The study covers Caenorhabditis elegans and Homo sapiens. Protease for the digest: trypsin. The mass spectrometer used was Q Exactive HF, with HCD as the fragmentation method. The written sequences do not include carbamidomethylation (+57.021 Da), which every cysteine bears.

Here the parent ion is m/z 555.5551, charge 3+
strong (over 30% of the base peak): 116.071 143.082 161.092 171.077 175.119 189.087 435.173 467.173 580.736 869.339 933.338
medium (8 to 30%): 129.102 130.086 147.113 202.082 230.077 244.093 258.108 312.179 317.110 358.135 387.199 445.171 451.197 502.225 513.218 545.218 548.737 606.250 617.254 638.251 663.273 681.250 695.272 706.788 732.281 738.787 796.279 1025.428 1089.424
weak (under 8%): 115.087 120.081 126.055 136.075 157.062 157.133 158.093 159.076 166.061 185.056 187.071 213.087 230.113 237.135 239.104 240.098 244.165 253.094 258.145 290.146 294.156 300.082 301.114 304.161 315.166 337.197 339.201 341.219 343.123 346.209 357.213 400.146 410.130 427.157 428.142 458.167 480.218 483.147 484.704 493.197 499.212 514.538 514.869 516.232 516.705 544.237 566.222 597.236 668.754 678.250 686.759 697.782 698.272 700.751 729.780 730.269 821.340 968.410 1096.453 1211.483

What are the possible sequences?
{"STSNDAGVHDDDM(ox)ER": "near certain, 99%"}

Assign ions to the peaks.
161.09 -> a2, 467.17 -> y7(2+), 189.09 -> b2, 869.34 -> y7-CH4SO, 171.08 -> b2-H2O, 435.17 -> y7-CH4SO(2+), 175.12 -> y1, 580.74 -> y10(2+), 933.34 -> y7, 796.28 -> y6, 317.11 -> internal SND, 732.28 -> y6-CH4SO, 706.79 -> y13-CH4SO(2+), 738.79 -> y13(2+), 545.22 -> y9(2+), 548.74 -> y10-CH4SO(2+), 387.20 -> y3-CH4SO, 1025.43 -> y9-CH4SO, 638.25 -> y11(2+), 258.11 -> b3-H2O, 451.20 -> y3, 513.22 -> y9-CH4SO(2+), 244.09 -> internal DAG, 681.25 -> y5, 617.25 -> y5-CH4SO, 606.25 -> y11-CH4SO(2+), 663.27 -> y12-CH4SO(2+), 502.23 -> y4-CH4SO, 1089.42 -> y9, 358.14 -> internal NDAG, 695.27 -> y12(2+), 566.22 -> y4, 158.09 -> y1-NH3, 968.41 -> y8-CH4SO, 729.78 -> y13-H2O(2+), 301.11 -> internal NDA, 516.71 -> y8(2+), 458.17 -> y7-H2O(2+), 686.76 -> y12-NH3(2+), 294.16 -> internal GVH, 304.16 -> y2, 484.70 -> y8-CH4SO(2+), 730.27 -> y13-NH3(2+), 483.15 -> internal HDDD

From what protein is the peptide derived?
p-GlycoProtein related (pgp-6, Q22656, Caenorhabditis elegans), residues 652 to 666 (shared; other genes: 1).

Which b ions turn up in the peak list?
b2.